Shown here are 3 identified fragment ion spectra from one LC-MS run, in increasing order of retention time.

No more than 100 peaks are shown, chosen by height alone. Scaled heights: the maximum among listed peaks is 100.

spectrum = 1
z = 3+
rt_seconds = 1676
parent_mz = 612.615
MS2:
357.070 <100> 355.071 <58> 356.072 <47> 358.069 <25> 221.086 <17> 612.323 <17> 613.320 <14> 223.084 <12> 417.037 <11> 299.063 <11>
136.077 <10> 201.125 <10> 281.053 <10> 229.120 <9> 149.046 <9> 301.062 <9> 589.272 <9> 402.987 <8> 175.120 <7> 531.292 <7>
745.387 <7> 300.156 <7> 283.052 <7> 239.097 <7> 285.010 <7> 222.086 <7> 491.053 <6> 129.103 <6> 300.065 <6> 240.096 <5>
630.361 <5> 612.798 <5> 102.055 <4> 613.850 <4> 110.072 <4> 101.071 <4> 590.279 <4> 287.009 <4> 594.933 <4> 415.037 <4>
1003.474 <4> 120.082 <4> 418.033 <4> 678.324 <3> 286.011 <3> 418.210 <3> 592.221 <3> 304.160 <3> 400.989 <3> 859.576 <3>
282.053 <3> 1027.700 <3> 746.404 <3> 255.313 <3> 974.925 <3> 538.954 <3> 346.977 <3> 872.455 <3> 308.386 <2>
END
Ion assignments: 175.120 (y1+ +R); 304.160 (y2+ +E); 418.210 (y3+ +N); 531.292 (y4+ +L); 630.361 (y5+ +V); 745.387 (y6+ +D); 1003.474 (y8+ +EE); 592.221 (b5+); 101.071 (immonium Q); 102.055 (immonium E); 110.072 (immonium H); 136.077 (immonium Y)
Interpretation: YSHM[+15.9949]GIQEEDVLNER
ID confidence: 90%
Matched intensity: 11%; Taxon: Saccharomyces cerevisiae

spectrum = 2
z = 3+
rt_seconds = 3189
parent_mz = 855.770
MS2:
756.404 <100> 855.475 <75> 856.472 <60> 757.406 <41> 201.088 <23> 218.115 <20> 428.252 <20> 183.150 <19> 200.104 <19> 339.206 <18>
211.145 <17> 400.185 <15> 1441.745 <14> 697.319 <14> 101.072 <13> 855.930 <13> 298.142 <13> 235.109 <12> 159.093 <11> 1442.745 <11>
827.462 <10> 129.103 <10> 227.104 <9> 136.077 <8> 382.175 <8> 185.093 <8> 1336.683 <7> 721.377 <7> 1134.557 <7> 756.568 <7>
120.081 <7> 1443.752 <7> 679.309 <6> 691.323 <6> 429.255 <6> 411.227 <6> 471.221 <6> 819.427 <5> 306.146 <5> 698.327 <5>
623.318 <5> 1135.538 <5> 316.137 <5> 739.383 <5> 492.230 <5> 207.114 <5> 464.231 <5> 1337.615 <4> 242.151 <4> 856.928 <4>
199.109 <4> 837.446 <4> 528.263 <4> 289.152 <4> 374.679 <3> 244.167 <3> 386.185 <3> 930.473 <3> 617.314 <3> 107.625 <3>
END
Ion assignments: 218.115 (y2+ +QA); 428.252 (y4+ +PL); 235.109 (b2+ +YA); 306.146 (b3+ +A); 492.230 (b4+ +W); 691.323 (b6+ +QA); 819.427 (b7+ +K); 1134.557 (b10+ +PM[+15.9949]A); 1441.745 (b13+ +PPL); 721.377 (b13++); 200.104 (y2-H2O+); 201.088 (y2-NH3+); 411.227 (y4-NH3+); 207.114 (a2+); 464.231 (a4+); 298.142 (int PEA); 316.137 (int PM[+15.9949]A); 339.206 (int QPL); 386.185 (int AWQ); 400.185 (int PSSQ); 101.072 (immonium Q); 136.077 (immonium Y); 159.093 (immonium W); 429.255 (y4+ M+1); 1442.745 (b13+ M+1); 1443.752 (b13+ M+2)
Interpretation: YAAWQAKPM[+15.9949]APPLPEAPSSQPLQA
ID confidence: 90%
Matched intensity: 36%; Taxon: Saccharomyces cerevisiae

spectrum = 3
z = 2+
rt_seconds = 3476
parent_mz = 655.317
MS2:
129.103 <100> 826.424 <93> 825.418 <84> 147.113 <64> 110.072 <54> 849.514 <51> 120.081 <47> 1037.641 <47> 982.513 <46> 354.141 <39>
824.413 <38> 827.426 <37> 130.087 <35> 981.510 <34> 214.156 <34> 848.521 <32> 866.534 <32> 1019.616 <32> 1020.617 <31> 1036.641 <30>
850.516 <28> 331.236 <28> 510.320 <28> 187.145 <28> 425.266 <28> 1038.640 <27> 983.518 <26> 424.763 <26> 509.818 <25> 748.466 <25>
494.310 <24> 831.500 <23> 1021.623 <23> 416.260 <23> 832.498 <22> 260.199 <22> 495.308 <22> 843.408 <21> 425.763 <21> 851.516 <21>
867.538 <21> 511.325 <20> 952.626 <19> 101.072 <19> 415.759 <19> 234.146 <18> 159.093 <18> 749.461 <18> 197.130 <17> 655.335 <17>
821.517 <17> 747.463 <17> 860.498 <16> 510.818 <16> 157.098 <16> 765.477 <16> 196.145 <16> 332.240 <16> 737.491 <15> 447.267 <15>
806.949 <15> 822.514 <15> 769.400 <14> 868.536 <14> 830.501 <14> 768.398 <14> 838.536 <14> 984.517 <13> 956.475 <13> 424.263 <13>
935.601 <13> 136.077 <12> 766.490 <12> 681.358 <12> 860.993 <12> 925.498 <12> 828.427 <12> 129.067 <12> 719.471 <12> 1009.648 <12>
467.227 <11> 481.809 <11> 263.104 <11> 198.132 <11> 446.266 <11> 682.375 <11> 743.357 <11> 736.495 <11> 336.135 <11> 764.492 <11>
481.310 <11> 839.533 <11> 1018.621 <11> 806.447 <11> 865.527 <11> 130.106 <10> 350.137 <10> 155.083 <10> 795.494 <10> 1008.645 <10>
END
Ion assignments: 147.113 (y1+ +K); 234.146 (y2+ +S); 843.408 (y6+); 354.141 (b3+ +TDH); 467.227 (b4+ +I); 129.103 (y1-H2O+); 130.087 (y1-NH3+); 336.135 (b3-H2O+); 110.072 (immonium H); 120.081 (immonium F); 159.093 (immonium W); 130.106 (y1-H2O+ M+1)
Interpretation: TDHIFEFWSK
ID confidence: 99%
Matched intensity: 19%; Taxon: Saccharomyces cerevisiae

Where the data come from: Species: Saccharomyces cerevisiae. Percoll-gradient purified mitochondria from YPGlyA-grown cells, guanidine lysis, acetone precipitation, tryptic digestion; Evosep One with Orbitrap Exploris 480, DDA positive mode; searches include phosphoadenosine (HKSTY) and phosphorylation variable modifications. Conditions of this sample: material: mitochondria; genotype: wild type; method: Orbitrap Exploris 480, DDA positive mode. Cleavage enzyme: trypsin. Fragmented by HCD.